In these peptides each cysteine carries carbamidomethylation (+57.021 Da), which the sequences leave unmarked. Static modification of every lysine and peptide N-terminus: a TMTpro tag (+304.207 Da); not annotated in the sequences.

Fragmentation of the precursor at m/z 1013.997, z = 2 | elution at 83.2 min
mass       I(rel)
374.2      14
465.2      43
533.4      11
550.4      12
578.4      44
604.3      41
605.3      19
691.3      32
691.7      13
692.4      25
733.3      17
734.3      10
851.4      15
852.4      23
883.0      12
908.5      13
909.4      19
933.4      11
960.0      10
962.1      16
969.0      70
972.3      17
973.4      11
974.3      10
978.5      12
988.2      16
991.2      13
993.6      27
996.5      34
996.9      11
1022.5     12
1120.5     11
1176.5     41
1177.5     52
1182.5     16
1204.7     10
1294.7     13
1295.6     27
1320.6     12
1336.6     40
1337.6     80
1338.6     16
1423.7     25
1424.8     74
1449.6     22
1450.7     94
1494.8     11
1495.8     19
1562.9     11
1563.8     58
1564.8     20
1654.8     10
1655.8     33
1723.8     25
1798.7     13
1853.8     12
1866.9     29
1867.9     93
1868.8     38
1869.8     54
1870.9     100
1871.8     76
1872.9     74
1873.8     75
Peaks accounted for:
533.4	y4
604.3	y5 +A
733.3	y6 +E
1176.5	y10
1336.6	y11 +C
1449.6	y12 +L
465.2	b1 +C
578.4	b2 +I
691.3	b3 +L
851.4	b4 +C
908.5	b5 +G
1294.7	b8 +LCI
1423.7	b9 +E
1494.8	b10 +A
1654.8	b11 +C
550.4	a2
993.6	a6
1723.8	a12
605.3	y5 13C
734.3	y6 13C
Candidate: CILCGLCIEACPTR
Estimated confidence: 0.99
Mods: only the fixed ones | Theoretical neutral mass: 2025.9793 Da | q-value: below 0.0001 | Precursor neutral mass: 2025.979 Da | Residues whose order the peaks leave open: L6-I8, P12-R14

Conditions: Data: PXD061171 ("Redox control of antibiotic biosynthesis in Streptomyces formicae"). Material from Streptomyces formicae was analysed. Sample details: material: whole-cell biomass; medium: SFM agar; time: 5 days growth. Protease: trypsin. Tandem mass spectra were obtained on Orbitrap Eclipse by means of CID fragmentation. Low-resolution MS/MS; allow 0.5 m/z on fragment masses.